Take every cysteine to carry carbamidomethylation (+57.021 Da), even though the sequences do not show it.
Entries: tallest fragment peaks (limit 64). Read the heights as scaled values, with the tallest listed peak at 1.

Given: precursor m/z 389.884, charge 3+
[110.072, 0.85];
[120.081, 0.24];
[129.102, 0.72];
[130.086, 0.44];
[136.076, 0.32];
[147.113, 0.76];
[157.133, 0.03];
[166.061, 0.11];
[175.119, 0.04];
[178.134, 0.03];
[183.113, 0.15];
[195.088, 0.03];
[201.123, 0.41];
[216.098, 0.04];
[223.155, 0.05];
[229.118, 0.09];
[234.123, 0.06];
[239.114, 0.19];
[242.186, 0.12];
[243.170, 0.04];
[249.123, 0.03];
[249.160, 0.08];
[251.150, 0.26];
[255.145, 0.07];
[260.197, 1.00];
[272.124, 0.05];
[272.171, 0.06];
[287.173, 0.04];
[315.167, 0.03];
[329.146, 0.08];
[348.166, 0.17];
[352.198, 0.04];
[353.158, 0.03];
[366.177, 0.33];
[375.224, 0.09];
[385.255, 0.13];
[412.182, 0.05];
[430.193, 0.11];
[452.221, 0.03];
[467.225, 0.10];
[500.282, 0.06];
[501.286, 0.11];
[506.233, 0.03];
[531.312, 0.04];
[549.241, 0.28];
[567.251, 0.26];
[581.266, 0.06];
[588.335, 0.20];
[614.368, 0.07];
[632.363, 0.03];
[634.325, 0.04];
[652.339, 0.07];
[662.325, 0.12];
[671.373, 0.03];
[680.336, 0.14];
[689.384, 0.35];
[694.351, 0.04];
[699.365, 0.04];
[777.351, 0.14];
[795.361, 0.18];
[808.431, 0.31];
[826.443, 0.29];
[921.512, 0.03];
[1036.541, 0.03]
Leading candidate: LDIHTGGVDLK
Estimated probability: 0.99
Competing matches: n/a
Intensity explained: 67%
Bond coverage: 9 of 10
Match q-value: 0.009
What each peak is:
[110.072, 0.85] = immonium H;
[120.081, 0.24] = n/a;
[129.102, 0.72] = y1-H2O;
[130.086, 0.44] = y1-NH3;
[136.076, 0.32] = n/a;
[147.113, 0.76] = y1;
[157.133, 0.03] = n/a;
[166.061, 0.11] = n/a;
[175.119, 0.04] = n/a;
[178.134, 0.03] = n/a;
[183.113, 0.15] = n/a;
[195.088, 0.03] = n/a;
[201.123, 0.41] = a2;
[216.098, 0.04] = int(TGG);
[223.155, 0.05] = int(IH-CO);
[229.118, 0.09] = b2;
[234.123, 0.06] = n/a;
[239.114, 0.19] = int(HT);
[242.186, 0.12] = y2-H2O;
[243.170, 0.04] = y2-NH3;
[249.123, 0.03] = n/a;
[249.160, 0.08] = n/a;
[251.150, 0.26] = int(IH);
[255.145, 0.07] = n/a;
[260.197, 1.00] = y2;
[272.124, 0.05] = int(GVD);
[272.171, 0.06] = n/a;
[287.173, 0.04] = n/a;
[315.167, 0.03] = int(TGGV);
[329.146, 0.08] = int(GGVD);
[348.166, 0.17] = n/a;
[352.198, 0.04] = int(IHT);
[353.158, 0.03] = int(HTGG);
[366.177, 0.33] = int(DIH);
[375.224, 0.09] = y3;
[385.255, 0.13] = n/a;
[412.182, 0.05] = n/a;
[430.193, 0.11] = n/a;
[452.221, 0.03] = n/a;
[467.225, 0.10] = int(DIHT);
[500.282, 0.06] = n/a;
[501.286, 0.11] = n/a;
[506.233, 0.03] = n/a;
[531.312, 0.04] = y5;
[549.241, 0.28] = n/a;
[567.251, 0.26] = n/a;
[581.266, 0.06] = n/a;
[588.335, 0.20] = y6;
[614.368, 0.07] = n/a;
[632.363, 0.03] = n/a;
[634.325, 0.04] = n/a;
[652.339, 0.07] = n/a;
[662.325, 0.12] = n/a;
[671.373, 0.03] = y7-H2O;
[680.336, 0.14] = n/a;
[689.384, 0.35] = y7;
[694.351, 0.04] = b7;
[699.365, 0.04] = n/a;
[777.351, 0.14] = n/a;
[795.361, 0.18] = n/a;
[808.431, 0.31] = y8-H2O;
[826.443, 0.29] = y8;
[921.512, 0.03] = y9-H2O;
[1036.541, 0.03] = y10-H2O

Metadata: The study covers Spodoptera frugiperda and Trichoplusia ni. Sample details: strain: Sf21; material: cells; extract: tryptic peptides, high pH reversed-phase prefractionated; method: MaxQuant Andromeda peak list, HCD FTMS. The peptides come from proteins digested with trypsin. Fragment peaks have been charge-reduced to 1+ wherever their charge could be determined.